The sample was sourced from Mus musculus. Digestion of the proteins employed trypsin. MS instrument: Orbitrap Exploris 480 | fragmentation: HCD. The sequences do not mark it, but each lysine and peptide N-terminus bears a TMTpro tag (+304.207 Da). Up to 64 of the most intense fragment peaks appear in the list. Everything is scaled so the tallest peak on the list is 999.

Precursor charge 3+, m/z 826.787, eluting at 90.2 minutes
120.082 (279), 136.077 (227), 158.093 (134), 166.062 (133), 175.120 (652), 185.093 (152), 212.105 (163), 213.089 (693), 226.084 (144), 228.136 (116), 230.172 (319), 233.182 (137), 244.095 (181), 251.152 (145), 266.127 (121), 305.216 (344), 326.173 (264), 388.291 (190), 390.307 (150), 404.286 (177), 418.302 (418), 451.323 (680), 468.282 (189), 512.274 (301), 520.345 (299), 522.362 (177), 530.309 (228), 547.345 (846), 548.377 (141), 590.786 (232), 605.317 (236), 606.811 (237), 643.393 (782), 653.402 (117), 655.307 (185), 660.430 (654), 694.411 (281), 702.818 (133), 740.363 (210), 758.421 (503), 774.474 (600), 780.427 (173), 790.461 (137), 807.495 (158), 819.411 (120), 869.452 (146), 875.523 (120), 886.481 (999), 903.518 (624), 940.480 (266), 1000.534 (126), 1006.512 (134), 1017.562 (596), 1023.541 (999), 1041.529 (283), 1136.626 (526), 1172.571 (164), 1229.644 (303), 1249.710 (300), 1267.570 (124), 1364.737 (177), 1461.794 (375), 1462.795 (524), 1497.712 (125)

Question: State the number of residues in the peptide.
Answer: The peptide has 18 residues.

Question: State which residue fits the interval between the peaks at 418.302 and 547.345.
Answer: For a gap of 129.043, the match is glutamate (E), with residue mass 129.043.

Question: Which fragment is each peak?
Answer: 175.120 y1; 530.309 y4; 643.393 y5; 758.421 y6; 886.481 y7; 1023.541 y8; 512.274 y8^2; 1136.626 y9; 1249.710 y10; 1364.737 y11; 1461.794 y12; 418.302 b1; 547.345 b2; 660.430 b3; 774.474 b4; 903.518 b5; 1017.562 b6; 1229.644 b8; 158.093 y1-NH3; 869.452 y7-NH3; 1006.512 y8-NH3; 1000.534 b6-NH3; 390.307 a1; 875.523 a5; 185.093 internal-PD-CO; 212.105 internal-NP; 213.089 internal-PD; 226.084 internal-NE-H2O; 228.136 internal-LN; 244.095 internal-NE; 251.152 internal-LH; 266.127 internal-HQ; 326.173 internal-PDI; 305.216 cleaved tag; 1462.795 y12 13C

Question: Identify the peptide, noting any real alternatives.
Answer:
#1 LELNENPDILHQDIQQVR, probability 99%

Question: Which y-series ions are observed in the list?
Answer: y1, y4, y5, y6, y7, y8, y9, y10, y11 and y12.

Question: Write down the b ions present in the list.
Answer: b1, b2, b3, b4, b5, b6 and b8.

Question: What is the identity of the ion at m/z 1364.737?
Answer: The ion y11 accounts for m/z 1364.737: the last 11 residues (DILHQDIQQVR), charge 1+.

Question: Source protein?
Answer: Clavesin-1 (Clvs1, Q9D4C9), residues 40 to 57.